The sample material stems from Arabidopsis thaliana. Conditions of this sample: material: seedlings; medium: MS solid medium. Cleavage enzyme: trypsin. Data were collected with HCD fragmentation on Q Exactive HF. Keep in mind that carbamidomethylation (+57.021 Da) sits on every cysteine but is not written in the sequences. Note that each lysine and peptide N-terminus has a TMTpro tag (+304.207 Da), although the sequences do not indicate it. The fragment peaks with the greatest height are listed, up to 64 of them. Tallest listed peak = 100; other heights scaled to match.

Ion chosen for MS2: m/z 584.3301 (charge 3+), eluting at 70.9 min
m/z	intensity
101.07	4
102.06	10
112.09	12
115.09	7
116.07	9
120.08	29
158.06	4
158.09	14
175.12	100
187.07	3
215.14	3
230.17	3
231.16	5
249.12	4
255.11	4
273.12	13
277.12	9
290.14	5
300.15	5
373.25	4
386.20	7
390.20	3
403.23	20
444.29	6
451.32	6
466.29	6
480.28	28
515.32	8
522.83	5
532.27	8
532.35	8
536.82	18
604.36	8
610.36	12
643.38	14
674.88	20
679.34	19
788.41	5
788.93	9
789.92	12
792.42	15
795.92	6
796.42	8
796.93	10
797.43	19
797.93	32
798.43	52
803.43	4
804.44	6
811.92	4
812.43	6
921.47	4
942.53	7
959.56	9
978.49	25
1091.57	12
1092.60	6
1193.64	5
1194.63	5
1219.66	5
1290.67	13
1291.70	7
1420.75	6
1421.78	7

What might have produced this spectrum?
  RAQLGEIFELDR: 99%

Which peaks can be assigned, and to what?
101.07 imm(Q)
102.06 imm(E)
112.09 imm(R-NH3)
120.08 imm(F)
158.09 y1-NH3
175.12 y1
187.07 int GE
231.16 b1(2+)
249.12 int FE-CO
273.12 y2-NH3
277.12 int FE
290.14 y2
300.15 int LGE
386.20 y3-NH3
390.20 int EIF
403.23 y3
480.28 b6(2+)
515.32 b2-NH3
532.27 y4
532.35 b2
536.82 b7(2+)
610.36 b8(2+)
643.38 b3-NH3
674.88 b9(2+)
679.34 y5
788.93 b11(2+)
792.42 y6
921.47 y7
942.53 b6-NH3
959.56 b6
978.49 y8
1091.57 y9
1290.67 y11

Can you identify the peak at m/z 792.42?
Assignment for m/z 792.42: y6, i.e. the last 6 residues (IFELDR), charge 1+.

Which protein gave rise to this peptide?
Photosystem II CP47 reaction center protein (psbB, P56777), residues 423 to 434.

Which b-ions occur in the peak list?
b1, b2, b6, b7, b8, b9 and b11.